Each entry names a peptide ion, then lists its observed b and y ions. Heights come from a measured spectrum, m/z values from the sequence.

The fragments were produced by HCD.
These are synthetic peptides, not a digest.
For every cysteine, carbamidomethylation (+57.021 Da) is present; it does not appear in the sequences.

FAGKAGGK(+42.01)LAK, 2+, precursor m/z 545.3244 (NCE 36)
147.113 | 0.350 y1
218.150 | 0.220 y2
219.113 | 0.240 b2
276.134 | 0.030 b3
331.234 | 0.100 y3
380.211 | 0.060 b8++
404.229 | 0.020 b4
407.761 | 0.150 y8++
436.272 | 0.260 y9++
471.790 | 0.240 y10++
475.266 | 0.120 b5
501.340 | 0.050 y4
532.288 | 0.010 b6
558.361 | 0.070 y5
615.382 | 0.490 y6
686.420 | 1.000 y7
759.415 | 0.100 b8
814.515 | 0.090 y8
871.536 | 0.450 y9
942.573 | 0.090 y10
943.536 | 0.030 b10

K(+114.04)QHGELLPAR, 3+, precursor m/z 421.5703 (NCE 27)
172.108 | 0.150 y3++
175.119 | 0.100 y1
228.650 | 0.020 y4++
246.156 | 0.030 y2
254.635 | 0.020 b3++
343.209 | 1.000 y3
347.667 | 0.050 b5++
404.209 | 0.070 b6++
446.754 | 0.160 y8++
456.293 | 0.150 y4
460.751 | 0.030 b7++
508.263 | 0.020 b3
510.783 | 0.020 y9++
565.284 | 0.010 b4
569.377 | 0.090 y5
694.327 | 0.040 b5
698.420 | 0.020 y6
755.441 | 0.060 y7
807.411 | 0.090 b6
892.500 | 0.040 y8
920.495 | 0.010 b7

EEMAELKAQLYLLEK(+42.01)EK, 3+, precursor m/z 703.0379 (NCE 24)
147.113 | 0.030 y1
259.092 | 0.290 b2
276.155 | 0.020 y2
344.697 | 0.020 y5++
390.133 | 0.040 b3
401.239 | 0.090 y6++
446.261 | 0.160 y3
482.771 | 0.160 y7++
539.313 | 0.040 y8++
572.289 | 0.060 b10++
575.304 | 0.400 y4
653.821 | 0.100 b11++
688.388 | 0.890 y5
702.909 | 0.730 y11++
710.363 | 0.030 b12++
759.451 | 0.440 y12++
801.472 | 0.710 y6
823.972 | 0.580 y13++
859.490 | 0.970 y14++
925.011 | 1.000 y15++
964.535 | 0.470 y7
989.532 | 0.030 y16++
1030.487 | 0.070 b9
1077.619 | 0.140 y8
1143.571 | 0.090 b10
1205.678 | 0.030 y9
1276.715 | 0.040 y10
1306.635 | 0.030 b11

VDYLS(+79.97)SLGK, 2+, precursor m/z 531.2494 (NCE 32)
147.113 | 0.400 y1
204.134 | 0.370 y2
215.103 | 1.000 b2
317.218 | 0.130 y3
378.166 | 0.210 b3
404.250 | 0.270 y4
424.202 | 0.170 y7++
571.249 | 0.470 y5
684.333 | 0.120 y6
847.396 | 0.540 y7
962.423 | 0.520 y8